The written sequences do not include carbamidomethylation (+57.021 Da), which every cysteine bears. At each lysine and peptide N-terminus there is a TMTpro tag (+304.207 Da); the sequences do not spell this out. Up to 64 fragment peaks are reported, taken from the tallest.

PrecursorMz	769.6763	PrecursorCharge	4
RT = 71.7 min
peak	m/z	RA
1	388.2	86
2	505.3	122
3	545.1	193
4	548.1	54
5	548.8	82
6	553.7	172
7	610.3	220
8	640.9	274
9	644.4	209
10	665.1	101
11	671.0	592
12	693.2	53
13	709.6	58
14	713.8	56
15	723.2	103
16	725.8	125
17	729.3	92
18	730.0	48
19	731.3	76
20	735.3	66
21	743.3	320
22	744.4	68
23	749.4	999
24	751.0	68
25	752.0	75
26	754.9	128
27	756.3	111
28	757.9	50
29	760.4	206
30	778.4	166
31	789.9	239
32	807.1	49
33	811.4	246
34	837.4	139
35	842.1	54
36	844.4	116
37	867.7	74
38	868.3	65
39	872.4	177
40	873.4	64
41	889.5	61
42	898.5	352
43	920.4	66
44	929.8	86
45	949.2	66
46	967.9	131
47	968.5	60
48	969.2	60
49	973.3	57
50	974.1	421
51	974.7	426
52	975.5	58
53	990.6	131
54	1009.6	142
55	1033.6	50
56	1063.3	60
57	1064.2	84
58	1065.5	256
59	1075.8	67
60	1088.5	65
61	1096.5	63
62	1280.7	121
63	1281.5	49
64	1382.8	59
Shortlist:
1. TGFINLDKPSNPSSHEVVAWIR (confidence 99%)
Elemental formula: C127[13C]14H221N33[15N]4O39; Calculated monoisotopic mass: 3074.6798 Da; Taxon: Homo sapiens
Labelled peaks: y8 2+ 505.3 | y4 545.1 | y9 2+ 548.8 | b3 610.3 | y11 2+ 640.9 | y5 644.4 | y15 3+ 671.0 | b4 723.2 | y6 743.3 | y6 iso1 744.4 | b8 2+ 749.4 | b16 3+ 778.4 | y14 2+ 789.9 | b17 3+ 811.4 | b5 837.4 | b18 3+ 844.4 | y7 872.4 | y7 iso1 873.4 | b11-H2O 2+ 889.5 | b11 2+ 898.5 | b21 3+ 967.9 | b13 2+ 990.6 | y8 1009.6 | b7 1065.5 | y9 1096.5 | y11 1280.7

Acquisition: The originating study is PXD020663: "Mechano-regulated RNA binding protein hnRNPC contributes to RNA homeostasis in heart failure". The sample was obtained from Homo sapiens. The proteins had been digested by trypsin. Instrument: Orbitrap Fusion Lumos; fragmentation: CID. The fragment scans are low resolution (about ±0.5 m/z).